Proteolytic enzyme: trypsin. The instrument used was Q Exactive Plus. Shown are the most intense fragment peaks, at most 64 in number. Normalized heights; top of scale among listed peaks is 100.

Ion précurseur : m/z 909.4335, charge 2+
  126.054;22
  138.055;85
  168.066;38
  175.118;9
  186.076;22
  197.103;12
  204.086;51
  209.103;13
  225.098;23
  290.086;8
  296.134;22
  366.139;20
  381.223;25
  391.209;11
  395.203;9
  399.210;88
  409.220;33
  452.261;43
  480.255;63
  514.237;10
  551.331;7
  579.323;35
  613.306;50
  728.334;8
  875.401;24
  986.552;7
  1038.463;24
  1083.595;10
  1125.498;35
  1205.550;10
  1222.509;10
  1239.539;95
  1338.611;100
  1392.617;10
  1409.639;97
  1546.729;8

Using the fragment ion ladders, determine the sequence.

The neutral mass of the precursor (m/z 909.4335, 2+) is 1816.852 Da.

y series, reading in from the C-terminus, initial value water plus a proton (19.018):
y1 175.118: +156.100 = R
y3 399.210: +224.092 = tentatively H + S, order unknown
y4 514.237: +115.027 = D
y5 613.306: +99.069 = V
y6 728.334: +115.028 = D
y7 875.401: +147.067 = F
y8 1038.463: +163.062 = Y
y9 1125.498: +87.035 = S
y10 1239.539: +114.041 = N
y11 1338.611: +99.072 = V
y12 1409.639: +71.028 = A
Mass difference, last y ion to MH+: 408.22 = an unassigned stretch

b ladder (N-terminus first), start = proton (1.007):
b 409.220: +408.213 = an unassigned stretch
b 480.255: +71.035 = A
b 579.323: +99.068 = V
b 1205.550: +626.227 = an unassigned stretch

Reading, N- to C-terminus: {408.213}AVNSYFDVD{224.092}R (unresolved stretches are given as masses).

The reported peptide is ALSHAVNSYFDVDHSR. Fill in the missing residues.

Gap 408.213 -> ALSH (408.212)
Gap 224.092 -> HS (224.091)
The peptide's calculated mass is 1816.849 Da.

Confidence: 0.99
Peaks accounted for:
* 1338.61 = y11+
* 1409.64 = y12+
* 1239.54 = y10+
* 399.21 = y3+
* 480.26 = b5+
* 613.31 = y5+
* 452.26 = a5+
* 1125.50 = y9+
* 579.32 = b6+
* 409.22 = b4+
* 381.22 = a4+
* 875.40 = y7+
* 1038.46 = y8+
* 225.10 = int. SH
* 296.13 = int. SHA
* 209.10 = int. HA
* 197.10 = int. SH-CO
* 391.21 = b4-H2O+
* 1222.51 = y10-NH3+
* 514.24 = y4+
* 1205.55 = b11+
* 1392.62 = y12-NH3+
* 175.12 = y1+
* 395.20 = int. SHAV
* 728.33 = y6+
* 551.33 = a6+